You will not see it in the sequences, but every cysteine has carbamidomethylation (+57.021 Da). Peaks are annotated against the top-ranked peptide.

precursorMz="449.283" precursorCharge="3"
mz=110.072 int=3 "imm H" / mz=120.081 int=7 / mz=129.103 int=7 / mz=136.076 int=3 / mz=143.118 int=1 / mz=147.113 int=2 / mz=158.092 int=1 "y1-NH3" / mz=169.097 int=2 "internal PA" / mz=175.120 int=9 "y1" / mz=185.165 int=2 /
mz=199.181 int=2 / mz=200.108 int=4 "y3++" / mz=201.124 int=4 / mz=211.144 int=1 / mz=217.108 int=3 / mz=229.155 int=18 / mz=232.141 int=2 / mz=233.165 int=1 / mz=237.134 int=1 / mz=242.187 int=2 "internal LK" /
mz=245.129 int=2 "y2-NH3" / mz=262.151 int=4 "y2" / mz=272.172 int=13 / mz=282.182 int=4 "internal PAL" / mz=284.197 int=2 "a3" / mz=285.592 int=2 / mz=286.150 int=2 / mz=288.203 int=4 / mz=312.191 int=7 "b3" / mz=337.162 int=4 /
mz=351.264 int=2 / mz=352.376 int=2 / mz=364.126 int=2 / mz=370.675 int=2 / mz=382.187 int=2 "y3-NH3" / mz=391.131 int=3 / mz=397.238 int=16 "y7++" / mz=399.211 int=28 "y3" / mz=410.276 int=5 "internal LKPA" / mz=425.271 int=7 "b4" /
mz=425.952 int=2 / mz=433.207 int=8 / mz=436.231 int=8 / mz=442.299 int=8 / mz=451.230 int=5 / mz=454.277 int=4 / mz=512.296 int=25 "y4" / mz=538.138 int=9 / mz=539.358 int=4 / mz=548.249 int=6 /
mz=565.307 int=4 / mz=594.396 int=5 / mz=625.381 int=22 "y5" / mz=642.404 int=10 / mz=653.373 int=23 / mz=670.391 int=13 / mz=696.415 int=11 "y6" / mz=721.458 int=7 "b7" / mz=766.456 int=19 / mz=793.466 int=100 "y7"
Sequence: [+27.9949]-LGLLKPALIHSR, probability 0.90
Formula: C62H108N18O15
Calculated monoisotopic mass: 1344.8242 Da
Share of listed intensity explained: 54%
Precursor neutral mass: 1344.827 Da

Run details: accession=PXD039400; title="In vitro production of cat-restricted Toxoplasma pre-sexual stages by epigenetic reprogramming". The study's record names Homo sapiens and Toxoplasma gondii RH. Recorded for this sample: strain: RH AP2XII-1 mAID / AP2XI-2 mAID; material: infected human foreskin fibroblast cells; genotype: AP2XII-1 and AP2XI-2 conditional double knockdown (auxin-inducible degron); treatment: indole-3-acetic acid (AP2 depletion); time: 48 h; medium: DMEM with 10% fetal bovine serum. The protease here was trypsin. The spectra were recorded on Q Exactive HF.